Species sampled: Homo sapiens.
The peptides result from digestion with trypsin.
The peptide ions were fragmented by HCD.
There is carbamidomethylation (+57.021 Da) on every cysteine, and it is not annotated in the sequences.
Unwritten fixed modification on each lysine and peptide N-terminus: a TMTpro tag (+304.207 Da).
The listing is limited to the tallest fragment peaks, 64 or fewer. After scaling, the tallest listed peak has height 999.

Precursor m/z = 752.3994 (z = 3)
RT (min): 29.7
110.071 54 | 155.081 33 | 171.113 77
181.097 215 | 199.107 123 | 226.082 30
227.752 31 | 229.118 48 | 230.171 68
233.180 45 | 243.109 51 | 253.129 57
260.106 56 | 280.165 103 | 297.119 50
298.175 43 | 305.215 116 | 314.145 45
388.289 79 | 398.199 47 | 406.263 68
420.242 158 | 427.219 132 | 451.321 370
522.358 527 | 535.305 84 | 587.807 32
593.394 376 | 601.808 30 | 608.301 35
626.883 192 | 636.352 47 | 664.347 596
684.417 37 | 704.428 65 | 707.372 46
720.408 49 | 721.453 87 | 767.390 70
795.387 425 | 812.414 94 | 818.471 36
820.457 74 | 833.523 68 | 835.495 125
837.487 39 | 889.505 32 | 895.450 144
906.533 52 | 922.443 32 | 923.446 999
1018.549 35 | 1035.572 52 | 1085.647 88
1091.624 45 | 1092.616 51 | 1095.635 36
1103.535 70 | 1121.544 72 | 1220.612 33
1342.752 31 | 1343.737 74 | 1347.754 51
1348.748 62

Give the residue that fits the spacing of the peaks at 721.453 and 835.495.
The step is 114.042; asparagine (N) has residue mass 114.043 and matches it.

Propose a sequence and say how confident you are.
1. TEEMQPTVEANQAAK, 99%

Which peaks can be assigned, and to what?
171.113 [int. PT-CO]; 181.097 [int. PT-H2O]; 199.107 [int. PT]; 229.118 [int. VE]; 243.109 [int. NQ]; 260.106 [int. MQ]; 280.165 [int. PTV-H2O]; 298.175 [int. PTV]; 305.215 [whole tag]; 314.145 [int. ANQ]; 406.263 [b1]; 427.219 [int. PTVE]; 451.321 [y1]; 522.358 [y2]; 535.305 [b2]; 593.394 [y3]; 636.352 [a3]; 664.347 [b3]; 704.428 [y4-NH3]; 721.453 [y4]; 767.390 [a4]; 795.387 [b4]; 818.471 [y5-NH3]; 835.495 [y5]; 889.505 [y6-NH3]; 895.450 [a5]; 906.533 [y6]; 923.446 [b5]; 1018.549 [y7-NH3]; 1035.572 [y7]; 1103.535 [b7-H2O]; 1121.544 [b7]; 1220.612 [b8]

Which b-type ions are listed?
b1, b2, b3, b4, b5, b7 and b8.

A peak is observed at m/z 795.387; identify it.
What appears at m/z 795.387 is b4, namely the first 4 residues (TEEM), charge 1+.

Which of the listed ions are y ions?
y1, y2, y3, y4, y5, y6 and y7.